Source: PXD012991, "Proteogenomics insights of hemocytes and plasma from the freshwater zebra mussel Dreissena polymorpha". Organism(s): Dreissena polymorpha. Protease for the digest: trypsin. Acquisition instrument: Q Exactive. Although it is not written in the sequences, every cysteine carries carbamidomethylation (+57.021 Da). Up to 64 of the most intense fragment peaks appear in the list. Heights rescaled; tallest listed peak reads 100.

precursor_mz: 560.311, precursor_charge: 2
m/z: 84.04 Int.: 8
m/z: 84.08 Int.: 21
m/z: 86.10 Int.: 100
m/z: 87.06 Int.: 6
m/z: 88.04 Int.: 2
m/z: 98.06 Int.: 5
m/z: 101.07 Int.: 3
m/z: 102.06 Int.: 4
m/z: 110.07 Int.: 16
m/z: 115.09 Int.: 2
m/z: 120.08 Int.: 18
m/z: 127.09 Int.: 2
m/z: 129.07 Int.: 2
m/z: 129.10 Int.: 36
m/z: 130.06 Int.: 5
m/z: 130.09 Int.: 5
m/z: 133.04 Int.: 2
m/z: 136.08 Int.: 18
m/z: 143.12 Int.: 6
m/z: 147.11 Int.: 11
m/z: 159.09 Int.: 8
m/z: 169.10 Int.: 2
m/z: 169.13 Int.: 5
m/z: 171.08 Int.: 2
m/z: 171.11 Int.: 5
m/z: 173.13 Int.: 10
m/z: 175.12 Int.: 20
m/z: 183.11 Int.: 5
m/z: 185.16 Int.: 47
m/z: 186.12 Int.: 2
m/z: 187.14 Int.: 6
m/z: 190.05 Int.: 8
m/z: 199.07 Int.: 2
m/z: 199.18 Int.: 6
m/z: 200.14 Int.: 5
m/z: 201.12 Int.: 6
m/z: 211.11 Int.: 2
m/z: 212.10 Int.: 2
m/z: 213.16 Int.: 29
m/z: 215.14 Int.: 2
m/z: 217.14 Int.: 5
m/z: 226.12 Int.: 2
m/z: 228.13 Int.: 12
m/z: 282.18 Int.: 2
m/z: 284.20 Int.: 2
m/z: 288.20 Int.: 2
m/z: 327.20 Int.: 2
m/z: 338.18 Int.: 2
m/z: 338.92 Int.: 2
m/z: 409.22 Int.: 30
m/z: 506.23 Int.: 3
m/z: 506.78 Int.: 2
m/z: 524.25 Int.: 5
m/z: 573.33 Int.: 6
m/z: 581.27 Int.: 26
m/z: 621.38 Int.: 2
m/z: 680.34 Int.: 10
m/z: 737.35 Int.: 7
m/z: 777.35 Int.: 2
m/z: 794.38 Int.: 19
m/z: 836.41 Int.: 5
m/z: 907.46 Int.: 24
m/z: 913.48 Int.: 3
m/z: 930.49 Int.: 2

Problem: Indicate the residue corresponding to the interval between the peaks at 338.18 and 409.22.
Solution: The interval measures 71.04 and matches alanine (A), residue mass 71.04.

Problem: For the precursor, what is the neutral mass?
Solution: 1118.607 Da, from (m/z − 1.00728) × 2.

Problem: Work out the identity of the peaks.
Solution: 86.10 = imm L/I | 87.06 = imm N | 136.08 = imm Y | 175.12 = y1 | 185.16 = a2 | 200.14 = int(LN-CO) | 213.16 = b2 | 228.13 = int(LN) | 327.20 = int(LNV) | 338.18 = y2 | 409.22 = y3 | 524.25 = y4 | 581.27 = y5 | 680.34 = y6 | 777.35 = y7-NH3 | 794.38 = y7 | 907.46 = y8

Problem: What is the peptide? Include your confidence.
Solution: VILNVGN[Deamidated]AYR [0.99]

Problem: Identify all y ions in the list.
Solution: y1, y2, y3, y4, y5, y6, y7 and y8.

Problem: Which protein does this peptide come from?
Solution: C1q domain-containing protein (DPMN_101474, A0A9D4LJE6), residues 155 to 164.

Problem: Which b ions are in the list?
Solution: b2.

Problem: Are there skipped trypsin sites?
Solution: Zero.